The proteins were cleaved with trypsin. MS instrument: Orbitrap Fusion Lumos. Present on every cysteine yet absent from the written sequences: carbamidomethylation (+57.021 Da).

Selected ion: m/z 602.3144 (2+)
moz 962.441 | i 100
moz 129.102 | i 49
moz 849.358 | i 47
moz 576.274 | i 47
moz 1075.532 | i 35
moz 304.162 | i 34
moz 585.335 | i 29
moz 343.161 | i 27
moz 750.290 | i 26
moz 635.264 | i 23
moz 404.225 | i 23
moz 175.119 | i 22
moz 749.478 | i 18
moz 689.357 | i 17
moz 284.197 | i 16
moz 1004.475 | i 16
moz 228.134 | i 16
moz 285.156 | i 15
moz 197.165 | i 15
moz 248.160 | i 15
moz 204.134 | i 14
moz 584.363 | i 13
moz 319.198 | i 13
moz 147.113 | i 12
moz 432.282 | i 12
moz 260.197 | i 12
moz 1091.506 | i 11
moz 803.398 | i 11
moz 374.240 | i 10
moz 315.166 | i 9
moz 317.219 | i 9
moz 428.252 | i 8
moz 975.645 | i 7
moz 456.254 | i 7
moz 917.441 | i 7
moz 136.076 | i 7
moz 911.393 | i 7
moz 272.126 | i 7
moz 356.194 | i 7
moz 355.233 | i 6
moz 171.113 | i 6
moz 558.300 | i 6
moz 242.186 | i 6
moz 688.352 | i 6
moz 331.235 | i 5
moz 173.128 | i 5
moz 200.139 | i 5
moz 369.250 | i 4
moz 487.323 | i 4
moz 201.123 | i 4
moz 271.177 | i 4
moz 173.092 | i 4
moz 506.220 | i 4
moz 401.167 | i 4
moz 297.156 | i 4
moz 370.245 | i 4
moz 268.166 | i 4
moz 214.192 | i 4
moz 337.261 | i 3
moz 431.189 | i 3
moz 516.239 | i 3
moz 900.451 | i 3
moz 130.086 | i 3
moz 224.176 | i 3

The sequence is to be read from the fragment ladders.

The precursor appears at m/z 602.3144 with charge 2+; its neutral mass is 1202.614 Da.

From the C-terminus, the y series, with water plus one proton (19.018) as its origin:
y1 175.119: +156.101 = R
y2 304.162: +129.043 = E
y4 506.220: +202.058 = a gap (could be A + M, or D + S, in either order)
y5 635.264: +129.044 = E
y6 750.290: +115.026 = D
y7 849.358: +99.068 = V
y8 962.441: +113.083 = L/I
y9 1075.532: +113.091 = L/I
Last y ion to whole peptide (MH+): 128.09 = K

Sequence with mass gaps: KLLVDE[gap 202.058]ER. Mass does not tell L from I, so L stands for either.

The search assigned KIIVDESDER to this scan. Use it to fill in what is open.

Gap 202.058 -> SD (202.059)
Peptide mass: 1202.614 Da (calculated).

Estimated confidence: 0.99
Ion assignments:
* 175.119 = y_1
* 214.192 = a_2
* 224.176 = b_2-H2O
* 242.186 = b_2
* 304.162 = y_2
* 337.261 = b_3-H2O
* 506.220 = y_4
* 635.264 = y_5
* 750.290 = y_6
* 849.358 = y_7
* 962.441 = y_8
* 1075.532 = y_9
Probable co-eluting peptide: LSSNNIGDTGAR (2+, m/z 602.80): b_2 201.123, y_4 404.225, b_5 516.239, y_6 576.274, y_7 689.357, y_8 803.398, y_9 917.441, y_10 1004.475, y_11 1091.506